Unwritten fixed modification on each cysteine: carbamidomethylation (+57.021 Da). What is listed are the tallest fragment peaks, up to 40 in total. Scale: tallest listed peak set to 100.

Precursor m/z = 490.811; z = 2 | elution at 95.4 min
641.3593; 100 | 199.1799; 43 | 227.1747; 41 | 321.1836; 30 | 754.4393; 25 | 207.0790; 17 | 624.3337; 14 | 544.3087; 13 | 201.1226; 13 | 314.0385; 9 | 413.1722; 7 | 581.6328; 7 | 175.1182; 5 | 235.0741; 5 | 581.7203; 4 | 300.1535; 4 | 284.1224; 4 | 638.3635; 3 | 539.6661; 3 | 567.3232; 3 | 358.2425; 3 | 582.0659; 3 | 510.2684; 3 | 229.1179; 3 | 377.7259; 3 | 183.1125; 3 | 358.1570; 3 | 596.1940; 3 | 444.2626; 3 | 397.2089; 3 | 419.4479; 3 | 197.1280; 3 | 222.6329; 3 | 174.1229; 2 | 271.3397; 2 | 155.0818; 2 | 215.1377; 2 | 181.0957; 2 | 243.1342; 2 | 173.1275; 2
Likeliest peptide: LLLPGKPDK (good, 90%)
Elemental formula: C46H81N11O12
Theoretical neutral mass: 979.6066 Da
Intensity explained: 67%
Species: Mus musculus
Residues the ladder does not order: G5-K9
Annotated peaks: 544.3087 (y5) | 641.3593 (y6) | 321.1836 (y6++) | 754.4393 (y7) | 377.7259 (y7++) | 227.1747 (b2) | 624.3337 (y6-NH3) | 199.1799 (a2) | 155.0818 (internal PG)

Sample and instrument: Species: Mus musculus. Sample details: strain: conditionally immortalized mouse podocyte line; material: differentiated podocytes (cultured cells); treatment: dasatinib; dose: 2 µM; time: 1 h treatment; extract: phosphotyrosine immunoprecipitation, in-gel trypsin digest. Digestion: trypsin. MS used: Q Exactive.